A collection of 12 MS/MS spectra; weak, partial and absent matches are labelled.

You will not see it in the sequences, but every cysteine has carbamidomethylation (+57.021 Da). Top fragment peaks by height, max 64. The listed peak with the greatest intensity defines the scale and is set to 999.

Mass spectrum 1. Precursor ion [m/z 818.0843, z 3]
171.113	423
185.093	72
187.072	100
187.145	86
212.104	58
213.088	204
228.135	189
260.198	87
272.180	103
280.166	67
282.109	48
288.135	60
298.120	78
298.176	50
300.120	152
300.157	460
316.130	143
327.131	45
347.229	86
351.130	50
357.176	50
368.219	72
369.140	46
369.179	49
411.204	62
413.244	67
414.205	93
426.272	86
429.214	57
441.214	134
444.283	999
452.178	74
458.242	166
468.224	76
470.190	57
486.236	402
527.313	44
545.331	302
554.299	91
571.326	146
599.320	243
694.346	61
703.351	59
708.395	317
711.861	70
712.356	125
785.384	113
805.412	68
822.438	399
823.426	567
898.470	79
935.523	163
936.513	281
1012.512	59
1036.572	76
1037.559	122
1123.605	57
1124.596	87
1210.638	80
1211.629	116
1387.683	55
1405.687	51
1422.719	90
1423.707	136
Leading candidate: GLEWVAYINSGSTTIYYADTVK with an M+1 precursor
Conf.: outside chance, 25%
Observed mass: 2451.231 Da (M+1 peak)
Fragment matches: 171.113 is b2, 300.157 is b3, 347.229 is y3, 458.242 is a4, 468.224 is b4-H2O, 486.236 is b4, 694.346 is y13-H2O++, 703.351 is y13++, 1387.683 is y13-H2O, 1405.687 is y13

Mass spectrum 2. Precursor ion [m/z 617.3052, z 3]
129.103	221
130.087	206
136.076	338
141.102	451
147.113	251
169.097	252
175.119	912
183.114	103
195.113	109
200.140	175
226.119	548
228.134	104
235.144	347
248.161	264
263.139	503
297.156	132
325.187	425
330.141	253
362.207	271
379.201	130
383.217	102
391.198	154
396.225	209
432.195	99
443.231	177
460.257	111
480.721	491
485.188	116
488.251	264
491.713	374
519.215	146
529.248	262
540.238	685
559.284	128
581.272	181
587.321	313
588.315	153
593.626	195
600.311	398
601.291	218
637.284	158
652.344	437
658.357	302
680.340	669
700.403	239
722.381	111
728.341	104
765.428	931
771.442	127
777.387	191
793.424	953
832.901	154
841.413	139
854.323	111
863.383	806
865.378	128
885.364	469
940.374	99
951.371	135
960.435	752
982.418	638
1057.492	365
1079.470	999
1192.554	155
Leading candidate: APQVYVLPPPEEEMTK and a sodium ion in place of a proton (+21.982 Da), position not fixed by the fragments
Conf.: probable, 90%
Observed mass: 1848.894 Da
Fragment matches: 129.103 is y1-H2O, 130.087 is y1-NH3, 136.076 is immonium Y, 141.102 is a2, 147.113 is y1, 169.097 is b2, 248.161 is y2, 297.156 is b3, 325.187 is internal PQV, 330.141 is y5++, 362.207 is internal VYV, 379.201 is y3, 391.198 is internal QVY, 396.225 is b4, 488.251 is internal PQVY, 491.713 is y8++, 540.238 is y9++, 559.284 is b5, 587.321 is internal PQVYV, 593.626 is y15+++, 658.357 is b6, 700.403 is internal PQVYVL, 771.442 is b7, 777.387 is y13++, 832.901 is y14-NH3++, 841.413 is y14++, 885.364 is y7, 982.418 is y8, 1079.470 is y9, 1192.554 is y10

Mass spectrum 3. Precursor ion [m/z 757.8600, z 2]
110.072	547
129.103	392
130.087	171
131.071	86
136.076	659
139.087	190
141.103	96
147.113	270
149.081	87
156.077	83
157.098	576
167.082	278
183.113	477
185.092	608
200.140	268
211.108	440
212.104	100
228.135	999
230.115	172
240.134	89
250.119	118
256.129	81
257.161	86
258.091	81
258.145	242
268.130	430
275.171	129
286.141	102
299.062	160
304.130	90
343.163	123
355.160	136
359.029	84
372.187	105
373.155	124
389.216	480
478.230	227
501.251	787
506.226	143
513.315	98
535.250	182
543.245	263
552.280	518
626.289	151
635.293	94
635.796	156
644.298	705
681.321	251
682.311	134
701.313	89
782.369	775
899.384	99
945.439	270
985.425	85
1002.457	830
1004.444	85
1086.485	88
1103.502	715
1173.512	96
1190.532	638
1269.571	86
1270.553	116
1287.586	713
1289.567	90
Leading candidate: INPSTGYTEYNQK
Conf.: secure, 99%
Mods: none
Observed mass: 1513.705 Da
Order not fixed by the main ion series: none
Fragment matches: 129.103 is y1-H2O, 130.087 is y1-NH3, 136.076 is immonium Y, 147.113 is y1, 157.098 is internal PS-CO, 167.082 is internal PS-H2O, 185.092 is internal PS, 200.140 is a2, 211.108 is b2-NH3, 212.104 is internal NP, 228.135 is b2, 257.161 is y2-H2O, 258.145 is y2-NH3, 268.130 is internal PST-H2O, 275.171 is y2, 286.141 is internal PST, 343.163 is internal PSTG, 372.187 is y3-NH3, 389.216 is y3, 506.226 is internal PSTGY, 535.250 is y4-NH3, 543.245 is y9-H2O++, 552.280 is y4, 635.293 is y11-H2O++, 644.298 is y11++, 681.321 is y5, 701.313 is y12++, 782.369 is y6, 945.439 is y7, 985.425 is y8-NH3, 1002.457 is y8, 1086.485 is y9-NH3, 1103.502 is y9, 1173.512 is y10-NH3, 1190.532 is y10, 1269.571 is y11-H2O, 1270.553 is y11-NH3, 1287.586 is y11

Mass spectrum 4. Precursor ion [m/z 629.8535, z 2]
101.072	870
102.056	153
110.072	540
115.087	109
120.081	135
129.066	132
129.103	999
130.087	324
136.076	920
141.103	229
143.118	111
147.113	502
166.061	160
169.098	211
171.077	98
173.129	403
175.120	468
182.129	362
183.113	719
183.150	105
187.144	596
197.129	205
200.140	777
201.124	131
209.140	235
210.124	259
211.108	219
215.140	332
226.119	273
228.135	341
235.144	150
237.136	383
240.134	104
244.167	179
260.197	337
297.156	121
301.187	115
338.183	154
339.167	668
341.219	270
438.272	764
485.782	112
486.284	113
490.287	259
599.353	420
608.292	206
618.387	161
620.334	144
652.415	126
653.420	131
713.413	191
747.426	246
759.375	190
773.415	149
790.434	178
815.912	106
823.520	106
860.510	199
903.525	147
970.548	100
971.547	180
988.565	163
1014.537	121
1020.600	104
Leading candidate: QVQLEK[Carbamyl]TELK
Conf.: favoured, 80%
Observed mass: 1257.692 Da
Fragment matches: 101.072 is a1, 102.056 is immonium E, 129.103 is y1-H2O, 130.087 is y1-NH3, 147.113 is y1, 200.140 is a2, 210.124 is b2-H2O, 211.108 is b2-NH3, 228.135 is b2, 260.197 is y2, 338.183 is b3-H2O, 339.167 is b3-NH3, 341.219 is internal VQL, 490.287 is y4, 790.434 is y6, 903.525 is y7, 1014.537 is y8-NH3

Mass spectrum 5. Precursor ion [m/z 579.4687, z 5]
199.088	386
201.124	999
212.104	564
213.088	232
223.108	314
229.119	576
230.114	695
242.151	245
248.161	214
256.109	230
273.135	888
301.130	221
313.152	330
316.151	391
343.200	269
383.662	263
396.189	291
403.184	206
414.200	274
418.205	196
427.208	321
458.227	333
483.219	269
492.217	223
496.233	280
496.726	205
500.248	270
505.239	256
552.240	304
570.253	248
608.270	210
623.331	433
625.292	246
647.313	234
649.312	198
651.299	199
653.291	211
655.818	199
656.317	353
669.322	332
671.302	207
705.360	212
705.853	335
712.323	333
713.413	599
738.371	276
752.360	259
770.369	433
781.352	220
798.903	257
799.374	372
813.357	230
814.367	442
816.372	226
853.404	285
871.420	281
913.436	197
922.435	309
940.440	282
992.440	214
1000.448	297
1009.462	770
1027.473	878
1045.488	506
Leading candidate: NWVERNSYSCSVVHEGLHN[Deamidated]HHTTK with an M+1 precursor
Conf.: uncertain, 50%
Other possibilities: NWVERN[Deamidated]SYSCSVVHEGLHN[Deamidated]HHTTK (outside chance, 25%)
Either deamidation, or the instrument picked a heavier isotope.
Observed mass: 2892.307 Da (M+1 peak)
Fragment matches for the first candidate: 248.161 is y2, 273.135 is a2, 301.130 is b2, 623.331 is y5, 647.313 is y11-H2O++, 656.317 is y11++, 705.853 is y12++, 798.903 is y14++, 913.436 is y16-H2O++, 922.435 is y16++, 1009.462 is b17++

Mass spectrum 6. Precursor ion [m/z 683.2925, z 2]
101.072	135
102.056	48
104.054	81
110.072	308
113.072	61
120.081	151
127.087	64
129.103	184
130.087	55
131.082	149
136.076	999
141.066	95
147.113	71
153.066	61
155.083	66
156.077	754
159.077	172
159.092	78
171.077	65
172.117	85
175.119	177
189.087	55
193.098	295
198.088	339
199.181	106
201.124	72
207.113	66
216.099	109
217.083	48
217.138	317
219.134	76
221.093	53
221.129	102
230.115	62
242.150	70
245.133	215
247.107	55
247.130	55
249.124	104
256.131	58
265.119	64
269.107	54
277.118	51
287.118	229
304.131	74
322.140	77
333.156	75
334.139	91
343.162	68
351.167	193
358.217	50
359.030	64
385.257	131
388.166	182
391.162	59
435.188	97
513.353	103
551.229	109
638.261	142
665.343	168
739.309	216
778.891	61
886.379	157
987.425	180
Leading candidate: ASGYTFTSYTMH
Conf.: secure, 99%
Mods: none
Observed mass: 1364.570 Da
Order not fixed by the main ion series: A1-S2
Fragment matches: 104.054 is immonium M, 110.072 is immonium H, 120.081 is immonium F, 131.082 is a2, 136.076 is immonium Y, 141.066 is b2-H2O, 156.077 is y1, 159.077 is b2, 171.077 is internal TS-H2O, 189.087 is internal TS, 193.098 is internal GY-CO, 198.088 is b3-H2O, 216.099 is b3, 221.093 is internal GY, 221.129 is internal TF-CO, 247.107 is internal YT-H2O, 249.124 is internal TF, 265.119 is internal YT, 269.107 is y2-H2O, 287.118 is y2, 304.131 is internal GYT-H2O, 322.140 is internal GYT, 388.166 is y3, 551.229 is y4, 638.261 is y5, 739.309 is y6, 886.379 is y7, 987.425 is y8

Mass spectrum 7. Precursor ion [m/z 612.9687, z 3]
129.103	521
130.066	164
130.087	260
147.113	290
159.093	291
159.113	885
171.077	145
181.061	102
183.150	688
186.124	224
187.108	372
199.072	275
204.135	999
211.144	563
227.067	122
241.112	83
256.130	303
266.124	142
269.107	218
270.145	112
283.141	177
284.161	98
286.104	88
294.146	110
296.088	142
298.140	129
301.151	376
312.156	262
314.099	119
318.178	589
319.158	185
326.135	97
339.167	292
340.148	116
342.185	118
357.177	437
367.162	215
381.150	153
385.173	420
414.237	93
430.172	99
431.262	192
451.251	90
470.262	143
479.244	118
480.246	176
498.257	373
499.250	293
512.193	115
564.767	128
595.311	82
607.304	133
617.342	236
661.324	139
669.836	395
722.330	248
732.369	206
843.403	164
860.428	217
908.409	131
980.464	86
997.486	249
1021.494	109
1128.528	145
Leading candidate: unknown
Observed mass: 1835.884 Da

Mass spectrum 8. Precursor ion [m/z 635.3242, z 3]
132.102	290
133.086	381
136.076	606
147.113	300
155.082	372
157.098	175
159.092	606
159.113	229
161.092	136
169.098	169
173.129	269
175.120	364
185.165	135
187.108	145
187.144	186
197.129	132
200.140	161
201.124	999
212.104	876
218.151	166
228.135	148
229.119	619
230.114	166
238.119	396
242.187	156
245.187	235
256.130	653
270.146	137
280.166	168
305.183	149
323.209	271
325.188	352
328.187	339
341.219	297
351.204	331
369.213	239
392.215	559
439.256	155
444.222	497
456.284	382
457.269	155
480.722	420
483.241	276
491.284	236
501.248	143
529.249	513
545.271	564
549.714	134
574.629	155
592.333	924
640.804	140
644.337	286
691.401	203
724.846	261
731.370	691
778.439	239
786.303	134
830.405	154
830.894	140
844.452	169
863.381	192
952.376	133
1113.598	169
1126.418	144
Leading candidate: DIVM[Oxidation]TQSPATLSVTPGDR
Conf.: probable, 90%
Mods: oxidation on M4
Observed mass: 1902.951 Da
Order not fixed by the main ion series: D1-I2, M4-S7, P8-T10, P15-D17
Fragment matches: 175.120 is y1, 201.124 is a2, 229.119 is b2, 238.119 is internal SPA-H2O, 256.130 is internal SPA, 270.146 is internal PAT, 328.187 is b3, 444.222 is y4, 545.271 is y5, 644.337 is y6, 731.370 is y7, 844.452 is y8, 1113.598 is y11

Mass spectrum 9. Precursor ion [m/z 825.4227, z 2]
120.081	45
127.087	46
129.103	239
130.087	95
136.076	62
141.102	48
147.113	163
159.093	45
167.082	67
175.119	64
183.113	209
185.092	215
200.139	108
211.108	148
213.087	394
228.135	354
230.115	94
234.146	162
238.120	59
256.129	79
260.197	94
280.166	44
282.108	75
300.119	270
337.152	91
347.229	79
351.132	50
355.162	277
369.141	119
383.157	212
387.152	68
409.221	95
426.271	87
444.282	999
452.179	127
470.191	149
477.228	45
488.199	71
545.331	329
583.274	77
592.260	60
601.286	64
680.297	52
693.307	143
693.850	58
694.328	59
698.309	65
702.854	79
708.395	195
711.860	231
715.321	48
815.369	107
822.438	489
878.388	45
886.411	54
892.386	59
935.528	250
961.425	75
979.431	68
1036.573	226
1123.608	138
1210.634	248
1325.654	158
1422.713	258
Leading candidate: INPDSSTINYTPSLK
Conf.: secure, 99%
Mods: none
Observed mass: 1648.831 Da
Order not fixed by the main ion series: I1-N2
Fragment matches: 129.103 is y1-H2O, 130.087 is y1-NH3, 136.076 is immonium Y, 147.113 is y1, 167.082 is internal PS-H2O, 185.092 is internal PS, 200.139 is a2, 211.108 is b2-NH3, 213.087 is internal PD, 228.135 is b2, 260.197 is y2, 282.108 is internal PDS-H2O, 300.119 is internal PDS, 347.229 is y3, 387.152 is internal PDSS, 426.271 is y4-H2O, 444.282 is y4, 488.199 is internal PDSST, 545.331 is y5, 601.286 is internal PDSSTI, 702.854 is y13-H2O++, 708.395 is y6, 711.860 is y13++, 715.321 is b7, 822.438 is y7, 935.528 is y8, 1036.573 is y9, 1123.608 is y10, 1210.634 is y11, 1325.654 is y12, 1422.713 is y13

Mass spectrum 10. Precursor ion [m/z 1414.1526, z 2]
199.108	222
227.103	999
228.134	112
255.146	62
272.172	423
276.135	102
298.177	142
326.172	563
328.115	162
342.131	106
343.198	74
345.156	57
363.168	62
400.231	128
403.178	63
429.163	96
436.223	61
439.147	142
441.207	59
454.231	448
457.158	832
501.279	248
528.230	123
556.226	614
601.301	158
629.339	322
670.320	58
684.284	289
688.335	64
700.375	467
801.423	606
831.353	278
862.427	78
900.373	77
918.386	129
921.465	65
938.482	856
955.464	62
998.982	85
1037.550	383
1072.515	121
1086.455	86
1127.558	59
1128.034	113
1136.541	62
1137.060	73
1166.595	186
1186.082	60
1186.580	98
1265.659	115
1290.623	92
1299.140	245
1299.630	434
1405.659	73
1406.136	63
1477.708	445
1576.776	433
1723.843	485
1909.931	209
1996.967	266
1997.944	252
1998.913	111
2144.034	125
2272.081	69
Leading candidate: DDPEVQFSWFVD[Dehydrated]DVEVHTAQTQPR
Conf.: uncertain, 50%
Other possibilities: DDPEVQFSWFVDD[Dehydrated]VEVHTAQTQPR (uncertain, 40%)
Too few site-determining ions to place the modification firmly.
Observed mass: 2826.291 Da
Fragment matches for the first candidate: 199.108 is internal PE-CO, 227.103 is internal PE, 228.134 is internal VQ, 255.146 is y2-NH3, 272.172 is y2, 276.135 is internal QF, 326.172 is internal PEV, 328.115 is b3, 342.131 is internal DPE, 345.156 is internal QFS-H2O, 363.168 is internal QFS, 400.231 is y3, 429.163 is a4, 439.147 is b4-H2O, 454.231 is internal PEVQ, 457.158 is b4, 501.279 is y4, 528.230 is a5, 556.226 is b5, 601.301 is internal PEVQF, 629.339 is y5, 684.284 is b6, 688.335 is internal PEVQFS, 700.375 is y6, 801.423 is y7, 831.353 is b7, 862.427 is y15++, 900.373 is b8-H2O, 918.386 is b8, 938.482 is y8, 955.464 is y16++, 998.982 is y17++, 1037.550 is y9, 1072.515 is y18++, 1086.455 is b9-H2O, 1128.034 is y19-NH3++, 1136.541 is y19++, 1166.595 is y10, 1186.082 is y20++, 1186.580 is y20++ iso1, 1265.659 is y11, 1290.623 is y22-NH3++, 1477.708 is y13, 1576.776 is y14, 1723.843 is y15, 1909.931 is y16, 1996.967 is y17, 2144.034 is y18, 2272.081 is y19

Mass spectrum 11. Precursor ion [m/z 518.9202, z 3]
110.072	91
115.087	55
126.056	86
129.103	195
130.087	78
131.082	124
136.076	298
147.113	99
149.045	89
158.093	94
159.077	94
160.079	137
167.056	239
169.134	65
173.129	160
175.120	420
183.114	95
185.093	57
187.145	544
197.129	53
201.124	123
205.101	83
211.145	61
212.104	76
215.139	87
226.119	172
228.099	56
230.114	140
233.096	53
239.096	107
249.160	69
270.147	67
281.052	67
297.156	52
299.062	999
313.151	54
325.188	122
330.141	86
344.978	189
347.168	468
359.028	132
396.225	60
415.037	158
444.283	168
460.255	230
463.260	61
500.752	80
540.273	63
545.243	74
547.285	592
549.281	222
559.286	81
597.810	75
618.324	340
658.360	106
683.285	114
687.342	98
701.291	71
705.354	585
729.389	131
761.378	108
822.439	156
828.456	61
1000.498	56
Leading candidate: MTQTTSSLSASLGDR
Conf.: secure, 99%
Mods: none
Observed mass: 1553.739 Da
Order not fixed by the main ion series: M1-T2, T4-L8, G13-D14
Fragment matches: 158.093 is y1-NH3, 175.120 is y1, 205.101 is a2, 233.096 is b2, 330.141 is y3-NH3, 347.168 is y3, 460.255 is y4, 545.243 is b5-H2O, 547.285 is y5, 597.810 is y12++, 618.324 is y6, 687.342 is y7-H2O, 705.354 is y7

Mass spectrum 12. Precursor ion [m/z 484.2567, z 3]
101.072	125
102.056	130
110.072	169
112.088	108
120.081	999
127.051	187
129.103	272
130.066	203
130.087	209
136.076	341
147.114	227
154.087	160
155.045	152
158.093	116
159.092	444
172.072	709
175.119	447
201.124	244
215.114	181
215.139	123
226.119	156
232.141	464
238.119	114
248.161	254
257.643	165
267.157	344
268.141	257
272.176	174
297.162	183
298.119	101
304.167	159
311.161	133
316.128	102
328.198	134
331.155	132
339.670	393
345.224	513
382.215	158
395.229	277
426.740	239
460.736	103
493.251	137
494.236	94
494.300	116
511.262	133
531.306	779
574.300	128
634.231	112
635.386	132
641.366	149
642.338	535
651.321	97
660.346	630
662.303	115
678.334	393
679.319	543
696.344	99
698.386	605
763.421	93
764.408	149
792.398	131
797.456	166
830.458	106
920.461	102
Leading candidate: QRPEQGLE[Dehydrated]WIGR
Conf.: uncertain, 60%
Other possibilities: QRPE[Dehydrated]QGLEWIGR (outside chance, 20%)
Too few site-determining ions to place the modification firmly.
Observed mass: 1449.748 Da
Fragment matches for the first candidate: 101.072 is a1, 102.056 is immonium E, 112.088 is immonium R-NH3, 158.093 is y1-NH3, 159.092 is immonium W, 175.119 is y1, 215.114 is y2-NH3, 232.141 is y2, 257.643 is y4-NH3++, 267.157 is b2-H2O, 268.141 is b2-NH3, 298.119 is internal E[Dehydrated]W, 311.161 is b5-H2O++, 328.198 is y3-NH3, 339.670 is b6-H2O++, 345.224 is y3, 460.736 is b8++, 493.251 is b4-H2O, 494.236 is b4-NH3, 511.262 is b4, 531.306 is y4, 642.338 is y5, 678.334 is b6-H2O, 679.319 is b6-NH3, 696.344 is b6, 792.398 is b7-NH3, 920.461 is b8

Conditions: The digesting enzyme was trypsin. The mass spectrometer used was Q Exactive HF, with HCD as the fragmentation method.